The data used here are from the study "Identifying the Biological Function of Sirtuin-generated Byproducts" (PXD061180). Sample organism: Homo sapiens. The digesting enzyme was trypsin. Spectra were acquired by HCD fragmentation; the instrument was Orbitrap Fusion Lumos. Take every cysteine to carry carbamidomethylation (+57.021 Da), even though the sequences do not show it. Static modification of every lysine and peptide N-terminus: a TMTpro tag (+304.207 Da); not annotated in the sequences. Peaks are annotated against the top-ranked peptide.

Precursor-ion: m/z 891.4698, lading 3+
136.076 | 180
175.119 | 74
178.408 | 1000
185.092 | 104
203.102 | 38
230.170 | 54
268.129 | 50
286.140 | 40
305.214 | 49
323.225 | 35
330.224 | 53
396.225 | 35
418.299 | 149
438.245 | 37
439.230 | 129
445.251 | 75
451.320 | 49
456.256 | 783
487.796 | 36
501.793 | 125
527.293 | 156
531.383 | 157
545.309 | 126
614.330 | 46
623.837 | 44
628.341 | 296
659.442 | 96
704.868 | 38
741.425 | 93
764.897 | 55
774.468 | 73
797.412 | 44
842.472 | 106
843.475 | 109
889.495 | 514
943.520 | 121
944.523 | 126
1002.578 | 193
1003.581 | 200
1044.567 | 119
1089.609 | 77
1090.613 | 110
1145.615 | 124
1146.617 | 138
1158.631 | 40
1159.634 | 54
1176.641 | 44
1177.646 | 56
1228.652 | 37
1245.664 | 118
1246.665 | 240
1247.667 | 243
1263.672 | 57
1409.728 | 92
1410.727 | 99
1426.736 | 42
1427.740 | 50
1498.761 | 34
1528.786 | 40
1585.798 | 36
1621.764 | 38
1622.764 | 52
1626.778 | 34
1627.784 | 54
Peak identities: {"y1+ +R": 175.119, "y4+ +PPS": 456.256, "y5+ +A": 527.293, "y6+ +T": 628.341, "y7+ +I": 741.425, "y8+ +T": 842.472, "y9+ +T": 943.520, "y10+ +T": 1044.567, "y11+ +T": 1145.615, "y12+ +T": 1246.665, "y12++": 623.837, "y13+ +Y": 1409.728, "b1+ +L": 418.299, "b2+ +L": 531.383, "b3+ +Q": 659.442, "b4+ +D": 774.468, "b5+ +D": 889.495, "b6+ +I": 1002.578, "b7+ +S": 1089.609, "b8+ +S": 1176.641, "b9+ +S": 1263.672, "b10+ +Y": 1426.736, "y4-H2O+": 438.245, "y4-NH3+": 439.230, "y12-H2O+": 1228.652, "b8-H2O+": 1158.631, "b9-H2O+": 1245.664, "int PS": 185.092, "int TT": 203.102, "Y immonium": 136.076, "whole tag": 305.214, "y8+ iso1": 843.475, "y9+ iso1": 944.523, "b6+ iso1": 1003.581, "y11+ iso1": 1146.617, "b8-H2O+ iso1": 1159.634, "b8+ iso1": 1177.646, "y12+ iso1": 1247.667, "y13+ iso1": 1410.727, "b10+ iso1": 1427.740}
Putative peptide: LLQDDISSSYTTTTTITAPPSR
Assignment confidence: 99%
Calculated monoisotopic mass: 2671.3877 Da | Backbone bonds with an ion: 19 of 21 | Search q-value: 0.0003 | Protein's organism: Homo sapiens | Precursor neutral mass: 2671.388 Da | Residues whose order the peaks leave open: P19-S21